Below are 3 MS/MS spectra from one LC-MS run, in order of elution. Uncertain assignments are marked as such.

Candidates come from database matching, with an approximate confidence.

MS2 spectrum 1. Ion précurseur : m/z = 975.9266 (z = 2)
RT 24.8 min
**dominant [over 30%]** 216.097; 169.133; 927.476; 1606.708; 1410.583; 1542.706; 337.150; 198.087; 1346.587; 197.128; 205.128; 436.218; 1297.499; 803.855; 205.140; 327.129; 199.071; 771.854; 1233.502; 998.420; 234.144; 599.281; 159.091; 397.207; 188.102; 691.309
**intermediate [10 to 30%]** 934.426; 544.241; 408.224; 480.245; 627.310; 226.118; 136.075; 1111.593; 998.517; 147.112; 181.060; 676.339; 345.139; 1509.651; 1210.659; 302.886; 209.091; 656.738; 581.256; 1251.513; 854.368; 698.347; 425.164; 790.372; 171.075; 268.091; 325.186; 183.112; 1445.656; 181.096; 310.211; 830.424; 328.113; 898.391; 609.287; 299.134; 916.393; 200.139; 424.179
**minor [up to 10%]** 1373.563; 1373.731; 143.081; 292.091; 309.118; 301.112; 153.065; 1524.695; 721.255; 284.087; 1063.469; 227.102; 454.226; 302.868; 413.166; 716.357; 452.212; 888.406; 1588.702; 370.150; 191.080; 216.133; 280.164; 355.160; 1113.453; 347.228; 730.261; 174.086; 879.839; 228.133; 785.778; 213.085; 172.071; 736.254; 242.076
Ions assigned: {"136.08": "imm. Y", "147.11": "y1+", "188.10": "a2+", "198.09": "b2-H2O+", "199.07": "b2-NH3+", "216.10": "b2+", "216.13": "y2-H2O+", "234.14": "y2+", "310.21": "PVL internal", "327.13": "b3-H2O+", "328.11": "b3-NH3+", "345.14": "b3+", "397.21": "y3+", "413.17": "LD[-18.0106]SD internal", "424.18": "b4-H2O+", "425.16": "b4-NH3+", "480.25": "y4-CH4SO+", "544.24": "y4+", "609.29": "PVLD[-18.0106]SD internal", "627.31": "y5-CH4SO+", "691.31": "y5+", "771.85": "y14-CH4SO++", "790.37": "y6-CH4SO+", "803.86": "y14++", "854.37": "y6+", "934.43": "y8-CH4SO+", "998.42": "y8+", "1113.45": "y9+", "1233.50": "y11-CH4SO+", "1297.50": "y11+", "1346.59": "y12-CH4SO+", "1410.58": "y12+", "1445.66": "y13-CH4SO+", "1509.65": "y13+", "1542.71": "y14-CH4SO+", "1588.70": "y14-H2O+", "1606.71": "y14+"}
Possible identities:
- NTEPVLD[-18.0106]SDGSYFM[+15.9949]YSK	45%
- NTEPVLDS[-18.0106]DGSYFM[+15.9949]YSK	40%
The site of the modification is ambiguous.

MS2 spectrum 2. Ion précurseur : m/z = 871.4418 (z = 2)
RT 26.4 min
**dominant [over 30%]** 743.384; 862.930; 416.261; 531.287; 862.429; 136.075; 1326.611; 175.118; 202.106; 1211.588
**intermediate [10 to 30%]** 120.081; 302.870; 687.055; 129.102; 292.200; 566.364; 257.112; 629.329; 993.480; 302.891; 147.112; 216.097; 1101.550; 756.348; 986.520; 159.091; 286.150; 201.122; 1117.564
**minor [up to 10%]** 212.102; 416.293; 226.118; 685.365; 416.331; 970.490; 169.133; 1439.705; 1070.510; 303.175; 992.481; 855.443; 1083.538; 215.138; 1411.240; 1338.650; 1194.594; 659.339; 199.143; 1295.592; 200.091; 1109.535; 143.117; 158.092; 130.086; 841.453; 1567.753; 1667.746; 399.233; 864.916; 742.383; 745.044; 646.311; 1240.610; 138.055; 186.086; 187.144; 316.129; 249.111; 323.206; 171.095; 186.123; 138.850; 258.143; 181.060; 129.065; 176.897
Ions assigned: {"158.09": "y1-NH3+", "175.12": "y1+", "257.11": "b2+", "286.15": "y2-NH3+", "303.18": "y2+", "399.23": "y3-NH3+", "416.26": "y3+", "531.29": "y4+", "629.33": "y10++", "646.31": "y5+", "743.38": "y12++", "756.35": "b6+", "862.43": "precursor-H2O++", "862.93": "precursor-NH3++", "986.52": "y8+", "1083.54": "y9-H2O+", "1101.55": "y9+", "1211.59": "b10+", "1326.61": "b11+", "1439.71": "b12+", "1567.75": "b13+"}
Possible identities:
- [+42.0106]-VDVERDNLIDDLQR	70%

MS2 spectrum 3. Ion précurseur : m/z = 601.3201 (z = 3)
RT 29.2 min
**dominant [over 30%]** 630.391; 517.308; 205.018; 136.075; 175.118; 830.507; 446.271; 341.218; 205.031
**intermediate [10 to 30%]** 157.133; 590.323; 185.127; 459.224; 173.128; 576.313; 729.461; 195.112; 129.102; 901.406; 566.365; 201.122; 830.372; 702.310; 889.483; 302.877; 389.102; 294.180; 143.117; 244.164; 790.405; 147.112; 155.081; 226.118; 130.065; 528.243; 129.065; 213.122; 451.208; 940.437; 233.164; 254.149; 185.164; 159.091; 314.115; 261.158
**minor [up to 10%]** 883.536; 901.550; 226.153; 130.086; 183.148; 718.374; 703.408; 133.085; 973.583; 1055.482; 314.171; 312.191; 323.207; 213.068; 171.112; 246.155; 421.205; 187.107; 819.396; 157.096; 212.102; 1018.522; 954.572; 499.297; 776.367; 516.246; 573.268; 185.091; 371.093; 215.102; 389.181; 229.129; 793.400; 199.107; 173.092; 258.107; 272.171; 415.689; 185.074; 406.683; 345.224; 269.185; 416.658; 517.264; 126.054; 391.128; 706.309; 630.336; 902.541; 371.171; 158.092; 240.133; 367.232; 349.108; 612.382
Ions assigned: {"158.09": "y1-NH3+", "175.12": "y1+", "201.12": "a2+", "229.13": "y2-NH3+", "246.16": "y2+", "345.22": "y3+", "446.27": "y4+", "459.22": "b4+", "499.30": "y5-H2O+", "516.25": "b5+", "517.31": "y5+", "573.27": "b6+", "612.38": "y6-H2O+", "630.39": "y6+", "702.31": "b7+", "729.46": "y7+", "830.37": "b8+", "830.51": "y8+", "883.54": "y9-H2O+", "901.41": "b9+", "901.55": "y9+", "954.57": "y10-H2O+", "1055.48": "b11-H2O+"}
Possible identities:
- [+27.9949]-ISVMGGEQAATVLATVAR	30%

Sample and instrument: Sample organism: Mus musculus. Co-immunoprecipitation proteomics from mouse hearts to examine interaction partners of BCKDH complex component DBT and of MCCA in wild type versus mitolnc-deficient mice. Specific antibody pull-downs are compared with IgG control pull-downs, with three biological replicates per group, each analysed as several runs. Heart lysates in RIPA buffer immunoprecipitated with anti-DBT, anti-MCCA or IgG on protein G beads; tryptic peptides analysed label-free by nanoLC C18 on Q Exactive HF, positive ESI, data-dependent acquisition. Conditions of this sample: genotype: wild type; treatment: anti-MCCA antibody pull-down. Proteins were digested with trypsin. The technique used to fragment the peptides was HCD.